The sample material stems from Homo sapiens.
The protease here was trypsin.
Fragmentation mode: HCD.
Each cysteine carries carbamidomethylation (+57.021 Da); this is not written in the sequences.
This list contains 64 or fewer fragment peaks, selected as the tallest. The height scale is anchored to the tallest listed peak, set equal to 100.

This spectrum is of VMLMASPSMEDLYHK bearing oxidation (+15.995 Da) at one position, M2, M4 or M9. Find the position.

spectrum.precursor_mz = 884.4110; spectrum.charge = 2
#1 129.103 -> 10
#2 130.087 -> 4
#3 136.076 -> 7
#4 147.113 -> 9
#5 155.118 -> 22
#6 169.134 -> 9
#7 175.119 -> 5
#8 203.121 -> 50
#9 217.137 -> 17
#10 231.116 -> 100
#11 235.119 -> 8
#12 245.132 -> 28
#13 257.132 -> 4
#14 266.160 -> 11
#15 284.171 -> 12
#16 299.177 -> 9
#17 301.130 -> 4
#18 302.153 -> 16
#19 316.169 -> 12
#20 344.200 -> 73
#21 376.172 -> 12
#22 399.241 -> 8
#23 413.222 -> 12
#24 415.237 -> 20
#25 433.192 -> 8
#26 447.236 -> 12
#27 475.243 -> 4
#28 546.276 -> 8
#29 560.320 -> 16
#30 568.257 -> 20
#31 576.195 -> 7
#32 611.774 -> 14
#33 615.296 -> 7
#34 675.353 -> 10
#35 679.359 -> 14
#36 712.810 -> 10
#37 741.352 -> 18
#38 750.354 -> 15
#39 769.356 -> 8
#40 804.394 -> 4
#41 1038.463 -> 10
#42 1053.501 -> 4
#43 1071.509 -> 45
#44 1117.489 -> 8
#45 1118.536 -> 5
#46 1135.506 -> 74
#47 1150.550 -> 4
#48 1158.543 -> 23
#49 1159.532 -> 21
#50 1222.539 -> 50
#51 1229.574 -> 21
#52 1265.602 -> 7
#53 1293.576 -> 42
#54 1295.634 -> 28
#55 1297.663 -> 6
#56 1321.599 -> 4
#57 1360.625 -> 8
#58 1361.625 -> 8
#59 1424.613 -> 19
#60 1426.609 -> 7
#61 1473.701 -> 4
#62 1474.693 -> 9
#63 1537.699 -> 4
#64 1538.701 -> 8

With the modification at M9, the peptide reads VMLMASPSM[Oxidation]EDLYHK. Modification at M9 explains y9 at 1135.506, y10 at 1222.539 and y11 at 1293.576; modification at M4 does not. b2 at 231.116, b3 at 344.200 and y9 at 1135.506: consistent with M9, not with M2.

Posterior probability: 0.99
Matched peaks:
y1-H2O 129.103
y1-NH3 130.087
immonium Y 136.076
y1 147.113
a2 203.121
internal ML-CO 217.137
b2 231.116
internal ML 245.132
y2-H2O 266.160
y2 284.171
internal YH 301.130
internal LMA 316.169
b3 344.200
internal MLM 376.172
y3 447.236
b4 475.243
b5 546.276
y4 560.320
y9++ 568.257
internal PSM[Oxidation]ED 576.195
y10++ 611.774
b6-H2O 615.296
y5 675.353
y12++ 712.810
y13++ 769.356
y6 804.394
y8 1038.463
y9-CH4SO 1071.509
y9-H2O 1117.489
y9 1135.506
y10-CH4SO 1158.543
y10 1222.539
y11-CH4SO 1229.574
y11 1293.576
b12 1321.599
y12-CH4SO 1360.625
y12-CH4SO 13C 1361.625
y12 1424.613
y13-CH4SO 1473.701
y13 1537.699